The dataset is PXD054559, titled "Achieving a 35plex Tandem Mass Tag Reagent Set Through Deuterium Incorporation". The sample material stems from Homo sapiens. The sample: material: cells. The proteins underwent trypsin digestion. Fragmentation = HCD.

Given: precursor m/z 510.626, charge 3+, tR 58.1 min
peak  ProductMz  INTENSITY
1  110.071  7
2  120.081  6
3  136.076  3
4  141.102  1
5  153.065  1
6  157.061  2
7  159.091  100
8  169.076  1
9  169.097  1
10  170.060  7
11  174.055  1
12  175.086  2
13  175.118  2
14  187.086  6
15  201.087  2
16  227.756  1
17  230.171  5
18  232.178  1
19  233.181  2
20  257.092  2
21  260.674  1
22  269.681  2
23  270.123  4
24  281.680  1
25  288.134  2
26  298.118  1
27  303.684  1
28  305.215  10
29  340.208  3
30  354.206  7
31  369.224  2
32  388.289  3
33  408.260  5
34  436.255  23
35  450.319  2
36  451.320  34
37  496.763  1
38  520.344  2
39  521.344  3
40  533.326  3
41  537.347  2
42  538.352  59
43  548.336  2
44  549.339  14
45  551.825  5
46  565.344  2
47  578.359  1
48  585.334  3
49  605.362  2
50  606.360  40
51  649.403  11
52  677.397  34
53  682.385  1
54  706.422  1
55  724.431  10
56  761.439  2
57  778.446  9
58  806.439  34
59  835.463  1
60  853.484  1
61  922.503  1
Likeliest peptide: (tmtpro)-MLGAEWSK(tmtpro)
ID confidence: secure
Modified residues: a TMTpro tag on the N-terminus and a TMTpro tag on K8
Calculated mass: 1528.8569 Da
Cleavages seen: 7 of 7
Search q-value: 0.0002
From protein: SWI/SNF-related matrix-associated actin-dependent regulator of chromatin subfamily E member 1-related (HMG20B, Q9P0W2)
Protein positions: 103-110
Taxon: Homo sapiens
Peak annotations:
mz,ion
159.091,imm. W
201.087,internal-AE
260.674,y2-18^2+
269.681,y2^2+
305.215,intact tag
354.206,y3-17^2+
408.260,a1
436.255,b1
451.320,y1
520.344,y2-18
521.344,a2
538.352,y2
549.339,b2
606.360,b3
649.403,a4
677.397,b4
706.422,y3-18
724.431,y3
778.446,a5
806.439,b5
835.463,y4-18